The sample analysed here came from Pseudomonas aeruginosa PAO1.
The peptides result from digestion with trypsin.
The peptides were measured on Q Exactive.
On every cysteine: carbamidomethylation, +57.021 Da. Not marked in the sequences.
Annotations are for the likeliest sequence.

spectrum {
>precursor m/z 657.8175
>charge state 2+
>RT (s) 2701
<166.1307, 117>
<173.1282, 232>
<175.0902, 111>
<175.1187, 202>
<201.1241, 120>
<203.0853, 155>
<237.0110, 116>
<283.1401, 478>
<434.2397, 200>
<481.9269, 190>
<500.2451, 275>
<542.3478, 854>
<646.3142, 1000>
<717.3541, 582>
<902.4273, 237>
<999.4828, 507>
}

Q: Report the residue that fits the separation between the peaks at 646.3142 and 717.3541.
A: With a residue mass of 71.0371, alanine (A) matches the gap of 71.0399.

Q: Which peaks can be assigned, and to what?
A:
173.13	a2
175.12	y1
201.12	b2
283.14	int. PGQ
434.24	y4
500.25	y10²⁺
646.31	y6
717.35	y7
902.43	y9
999.48	y10

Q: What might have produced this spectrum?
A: SLDPGQAPDATSR
Probability: 0.99

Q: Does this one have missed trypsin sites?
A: Count: 0.

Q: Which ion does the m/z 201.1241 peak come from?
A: m/z 201.1241 represents b2, namely the first 2 residues (SL), charge 1+.